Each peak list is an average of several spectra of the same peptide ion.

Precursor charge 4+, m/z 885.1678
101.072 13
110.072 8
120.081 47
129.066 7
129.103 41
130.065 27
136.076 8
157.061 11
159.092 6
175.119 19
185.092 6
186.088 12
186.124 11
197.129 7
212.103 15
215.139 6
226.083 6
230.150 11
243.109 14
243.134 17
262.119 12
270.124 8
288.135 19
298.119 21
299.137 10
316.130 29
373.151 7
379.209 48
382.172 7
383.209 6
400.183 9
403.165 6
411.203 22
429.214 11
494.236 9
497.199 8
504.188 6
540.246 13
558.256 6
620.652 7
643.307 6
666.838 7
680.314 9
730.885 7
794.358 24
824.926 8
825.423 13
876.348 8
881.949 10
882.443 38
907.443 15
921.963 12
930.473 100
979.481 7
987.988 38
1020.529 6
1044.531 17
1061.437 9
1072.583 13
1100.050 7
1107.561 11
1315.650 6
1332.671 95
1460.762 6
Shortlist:
- EWLEC[+57.0215]SAGQFNQIDPNSTKPQSLINWDGFR (0.99)
Mods: carbamidomethylation on C5; Elemental formula: C156H229N43O50S; Bond coverage: 20 of 29; From protein: 2',3'-cyclic-nucleotide 2'-phosphodiesterase/3'-nucleotidase (cpdB, P08331); Position in protein: 456-485; Residues the ladder does not order: E1-W2, C5-A7, G8-Q9, F10-Q12, S17-T18, P20-Q21, G28-F29
Peak annotations: 101.072: imm(Q) | 120.081: imm(F) | 129.066: int(AG) | 159.092: imm(W) | 175.119: y1 | 186.088: int(GQ) | 212.103: int(PN) | 215.139: int(LE-CO) | 230.150: int(TK) | 243.109: int(NQ) | 243.134: int(LE) | 262.119: int(FN) | 288.135: a2 | 298.119: b2-H2O | 299.137: int(PNS) | 316.130: b2 | 379.209: y3 | 400.183: int(PNST) | 403.165: int(LEC[+57.0215]) | 411.203: b3-H2O | 429.214: b3 | 494.236: y4 | 540.246: b4-H2O | 558.256: b4 | 620.652: y16^3 | 666.838: y11^2 | 680.314: y5 | 730.885: y12^2 | 794.358: y6 | 824.926: y14^2 | 825.423: y14^2 isotope | 876.348: b7 | 881.949: y15^2 | 907.443: y7 | 921.963: y16-NH3^2 | 930.473: y16^2 | 979.481: y17-NH3^2 | 987.988: y17^2 | 1020.529: y8 | 1044.531: y18^2 | 1061.437: b9 | 1100.050: y19-NH3^2 | 1107.561: y9 | 1315.650: y11-NH3 | 1332.671: y11 | 1460.762: y12

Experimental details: In terms of species, the sample is from Escherichia coli. Fragmentation type: HCD.